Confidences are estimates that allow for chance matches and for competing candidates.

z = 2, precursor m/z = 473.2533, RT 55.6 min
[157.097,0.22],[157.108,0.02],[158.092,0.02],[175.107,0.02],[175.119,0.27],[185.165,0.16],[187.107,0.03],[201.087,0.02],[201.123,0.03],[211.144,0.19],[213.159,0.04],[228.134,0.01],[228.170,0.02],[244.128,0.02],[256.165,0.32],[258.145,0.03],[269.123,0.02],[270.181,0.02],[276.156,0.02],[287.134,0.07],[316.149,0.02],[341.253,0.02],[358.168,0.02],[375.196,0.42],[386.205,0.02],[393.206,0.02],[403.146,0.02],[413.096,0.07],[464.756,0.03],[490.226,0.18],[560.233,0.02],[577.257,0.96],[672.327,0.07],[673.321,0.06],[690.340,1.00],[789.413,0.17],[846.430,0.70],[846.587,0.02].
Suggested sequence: VGVLSDAER
Est. probability: 0.99
Mods: none
Elemental formula: C39H68N12O15
Monoisotopic mass: 944.4927 Da
Mass error: -0.7 ppm
Intensity explained: 90%
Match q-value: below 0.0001
Protein match: Argininosuccinate lyase (argH, P50987)
Position in protein: 53-61
Neutral mass: 944.492 Da
Interpreted peaks: b2 at 157.097; y1-H2O at 157.108; y1-NH3 at 158.092; y1 at 175.119; int(VL-CO) at 185.165; int(AE) at 201.087; int(LS) at 201.123; int(VL) at 213.159; a3 at 228.170; b3 at 256.165; int(GVL) at 270.181; y2-NH3 at 287.134; int(LSD) at 316.149; y3-NH3 at 358.168; y3 at 375.196; y7-H2O++ at 386.205; int(SDAE) at 403.146; y4 at 490.226; y5-NH3 at 560.233; y5 at 577.257; y6-H2O at 672.327; y6-NH3 at 673.321; y6 at 690.340; y7 at 789.413; y8 at 846.430

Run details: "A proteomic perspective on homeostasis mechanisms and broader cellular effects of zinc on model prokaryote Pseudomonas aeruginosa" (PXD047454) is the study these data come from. Sample species: Pseudomonas aeruginosa PAO1. Sample details: material: cells; medium: M9 minimal medium; time: 16 h (mid-log phase). Protease for the digest: trypsin. Acquisition was done on Q Exactive.